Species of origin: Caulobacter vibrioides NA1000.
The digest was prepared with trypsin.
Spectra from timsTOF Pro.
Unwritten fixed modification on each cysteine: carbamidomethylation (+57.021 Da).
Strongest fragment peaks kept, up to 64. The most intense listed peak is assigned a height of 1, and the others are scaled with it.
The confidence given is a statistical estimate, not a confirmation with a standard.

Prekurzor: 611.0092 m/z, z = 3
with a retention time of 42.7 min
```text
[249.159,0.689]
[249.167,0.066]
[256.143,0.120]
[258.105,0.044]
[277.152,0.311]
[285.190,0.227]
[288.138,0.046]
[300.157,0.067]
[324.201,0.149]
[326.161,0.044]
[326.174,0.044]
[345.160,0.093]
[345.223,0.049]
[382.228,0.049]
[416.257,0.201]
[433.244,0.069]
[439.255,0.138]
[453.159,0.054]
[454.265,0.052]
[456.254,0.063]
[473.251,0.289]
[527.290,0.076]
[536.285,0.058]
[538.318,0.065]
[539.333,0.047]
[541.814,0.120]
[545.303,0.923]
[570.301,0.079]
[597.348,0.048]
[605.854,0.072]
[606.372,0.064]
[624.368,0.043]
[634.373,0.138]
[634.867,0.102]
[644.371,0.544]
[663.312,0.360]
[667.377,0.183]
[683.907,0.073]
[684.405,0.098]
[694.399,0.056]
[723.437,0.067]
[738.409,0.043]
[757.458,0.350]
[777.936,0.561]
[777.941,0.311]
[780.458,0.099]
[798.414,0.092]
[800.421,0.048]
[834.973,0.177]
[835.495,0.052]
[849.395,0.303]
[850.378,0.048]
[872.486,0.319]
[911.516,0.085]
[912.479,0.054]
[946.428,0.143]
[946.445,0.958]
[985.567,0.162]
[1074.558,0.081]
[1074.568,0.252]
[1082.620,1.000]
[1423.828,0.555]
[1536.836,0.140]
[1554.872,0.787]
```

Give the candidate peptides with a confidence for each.
- YLMGVGKPIDLVEAVAR (99%)

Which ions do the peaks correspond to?
249.159 is a2, 277.152 is b2, 285.190 is internal VGK, 288.138 is internal MGV, 300.157 is internal VEA, 345.160 is internal MGVG, 345.223 is y3, 416.257 is y4, 439.255 is internal PIDL, 454.265 is internal KPID, 527.290 is y5-H2O, 541.814 is y10++, 545.303 is y5, 597.348 is y11-NH3++, 605.854 is y11++, 634.373 is y12++, 634.867 is b12-H2O++, 644.371 is y6, 683.907 is y13++, 684.405 is y13++ iso1, 757.458 is y7, 777.936 is y15++, 872.486 is y8, 985.567 is y9, 1074.568 is b10, 1082.620 is y10, 1423.828 is y14, 1536.836 is y15-H2O, 1554.872 is y15

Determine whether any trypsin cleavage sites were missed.
The peptide contains none.

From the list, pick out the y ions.
y3, y4, y5, y6, y7, y8, y9, y10, y11, y12, y13, y14 and y15.

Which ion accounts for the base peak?
Peak at m/z 1082.620, assigned y10: the last 10 residues (PIDLVEAVAR), charge 1+.

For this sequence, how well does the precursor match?
The computed m/z is 611.0097; the error is therefore -0.9 ppm.